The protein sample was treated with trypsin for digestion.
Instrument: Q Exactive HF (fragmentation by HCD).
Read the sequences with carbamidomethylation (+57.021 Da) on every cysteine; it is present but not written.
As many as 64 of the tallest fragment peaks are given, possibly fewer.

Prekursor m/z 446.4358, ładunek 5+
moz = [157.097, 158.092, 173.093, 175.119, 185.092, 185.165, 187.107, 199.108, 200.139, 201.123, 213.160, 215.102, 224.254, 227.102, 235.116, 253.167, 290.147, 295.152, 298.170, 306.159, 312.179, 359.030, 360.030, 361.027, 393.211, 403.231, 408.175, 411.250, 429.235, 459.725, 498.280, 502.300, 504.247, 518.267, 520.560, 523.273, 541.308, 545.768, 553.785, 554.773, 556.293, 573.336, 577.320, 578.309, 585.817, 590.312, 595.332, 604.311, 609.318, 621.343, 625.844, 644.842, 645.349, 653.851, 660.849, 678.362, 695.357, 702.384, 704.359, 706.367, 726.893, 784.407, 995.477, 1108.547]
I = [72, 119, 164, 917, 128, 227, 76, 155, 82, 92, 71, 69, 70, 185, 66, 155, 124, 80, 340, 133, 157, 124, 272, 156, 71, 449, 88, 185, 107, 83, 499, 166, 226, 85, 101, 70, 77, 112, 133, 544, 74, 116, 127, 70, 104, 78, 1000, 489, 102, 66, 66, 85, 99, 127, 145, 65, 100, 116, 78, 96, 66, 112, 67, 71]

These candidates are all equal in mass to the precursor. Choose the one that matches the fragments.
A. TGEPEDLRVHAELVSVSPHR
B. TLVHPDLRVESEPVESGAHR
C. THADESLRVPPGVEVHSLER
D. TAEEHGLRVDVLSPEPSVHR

Answer: D
Matched b and y ions stand at 5 for A, 2 for B, 2 for C and 12 for D.

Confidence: 99%
Ions assigned: y(5) (595.332), y(1) (175.119), b(10)^2 (554.773), y(4) (498.280), b(11)^2 (604.311), y(5)^2 (298.170), VL-CO internal (185.165), y(3) (411.250), PE internal (227.102), b(2) (173.093), y(2) (312.179), PE-CO internal (199.108), b(12)^2 (660.849), SP internal (185.092), y(5)-H2O (577.320), y(1)-NH3 (158.092), b(10)-H2O^2 (545.768), y(11)-H2O^2 (609.318), b(13)-H2O^2 (695.357), y(6)-H2O (706.367), LS internal (201.123), y(2)-NH3 (295.152), b(13)^2 (704.359), SV internal (187.107), SP-CO internal (157.097), b(10) (1108.547), VL internal (213.160), y(5)-NH3 (578.309), VD internal (215.102)